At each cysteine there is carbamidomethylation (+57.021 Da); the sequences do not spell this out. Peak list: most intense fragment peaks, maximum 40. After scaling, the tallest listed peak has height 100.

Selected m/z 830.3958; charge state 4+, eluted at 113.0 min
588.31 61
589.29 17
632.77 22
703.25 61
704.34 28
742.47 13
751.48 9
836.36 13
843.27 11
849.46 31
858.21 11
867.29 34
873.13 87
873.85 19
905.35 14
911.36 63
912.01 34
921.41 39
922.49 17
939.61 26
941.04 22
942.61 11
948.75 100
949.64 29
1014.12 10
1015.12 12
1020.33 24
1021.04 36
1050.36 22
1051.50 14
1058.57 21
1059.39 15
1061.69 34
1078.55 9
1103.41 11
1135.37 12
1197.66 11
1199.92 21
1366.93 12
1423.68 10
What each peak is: 588.31 = y5+ | 589.29 = y5+ isotope | 632.77 = b16+++ | 703.25 = y6+ | 704.34 = y6+ isotope | 849.46 = b21+++ | 867.29 = b15++ | 911.36 = b23+++ or b8-NH3+ | 921.41 = y8+ | 922.49 = y8+ isotope | 939.61 = b16-H2O++ | 942.61 = y16++ | 948.75 = b16++ | 1020.33 = b26+++ | 1050.36 = y9+ | 1051.50 = y9+ isotope | 1061.69 = b18++ | 1135.37 = b19++ | 1197.66 = y10+ | 1199.92 = b20++ | 1423.68 = y12+
Candidate: HYAEALNEHKLEPISYPEFEFADPTENK (90%)
Chemical formula: C151H216N36O49; Calculated monoisotopic mass: 3317.5517 Da; Error: +0.7 ppm; Share of listed intensity explained: 63%; Bonds covered: 10 of 27; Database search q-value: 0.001; Protein: Trigger factor (tig, Q6MH01); Protein positions: 74-101; Residues whose order the peaks leave open: H1-E12, P13-S15, P17-E18, P24-E26, N27-K28

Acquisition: Proteins were digested with trypsin. The fragmentation method was CID. Low-resolution MS/MS; allow 0.5 m/z on fragment masses.